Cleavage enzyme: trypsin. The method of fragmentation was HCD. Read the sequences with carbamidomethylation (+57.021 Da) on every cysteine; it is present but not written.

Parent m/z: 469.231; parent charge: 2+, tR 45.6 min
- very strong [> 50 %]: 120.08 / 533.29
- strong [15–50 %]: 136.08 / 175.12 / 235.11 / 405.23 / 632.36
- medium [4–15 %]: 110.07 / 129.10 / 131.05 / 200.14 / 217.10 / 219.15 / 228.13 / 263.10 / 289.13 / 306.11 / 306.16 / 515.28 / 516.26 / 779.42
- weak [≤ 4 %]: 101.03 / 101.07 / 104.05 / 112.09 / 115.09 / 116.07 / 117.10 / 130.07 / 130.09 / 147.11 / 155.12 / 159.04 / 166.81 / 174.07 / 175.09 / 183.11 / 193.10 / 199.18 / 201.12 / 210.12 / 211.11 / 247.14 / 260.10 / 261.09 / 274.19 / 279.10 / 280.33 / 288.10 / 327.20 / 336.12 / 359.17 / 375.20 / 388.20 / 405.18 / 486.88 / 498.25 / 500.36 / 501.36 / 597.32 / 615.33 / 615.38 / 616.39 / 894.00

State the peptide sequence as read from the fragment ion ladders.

Neutral mass 936.447 Da (precursor m/z 469.231, 2+).

Reading the y ions from the C-terminus, with water plus a proton (19.018) as the start:
y1 175.12: +156.10 = R
y2 274.19: +99.07 = V
y3 405.23: +131.04 = M
y4 533.29: +128.06 = Q
y5 632.36: +99.07 = V
y6 779.42: +147.06 = F
Spacing between the final y ion and MH+: 158.03 = D with the terminal +43.01

Start at 1.007 (a proton) and follow the b series from the N-terminus:
b1 159.04: +158.03 = D with the terminal +43.01
b2 306.11: +147.07 = F
b3 405.18: +99.07 = V

The matched peptide is [Carbamyl]-DFVQMVR, calculated mass 936.449 Da.

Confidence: secure, 99%
What each peak is:
immonium F 120.08
y4 533.29
y1 175.12
y5 632.36
y3 405.23
VQ internal 228.13
b2 306.11
y4-NH3 516.26
FV-CO internal 219.15
y4-H2O 515.28
y6 779.42
a1 131.05
VQ-CO internal 200.14
y3-NH3 388.20
immonium M 104.05
VQM internal 359.17
b1 159.04
y5-NH3 615.33
b3 405.18
FVQ internal 375.20
immonium Q 101.07
FV internal 247.14
y2 274.19
b2-H2O 288.10
immonium R-NH3 112.09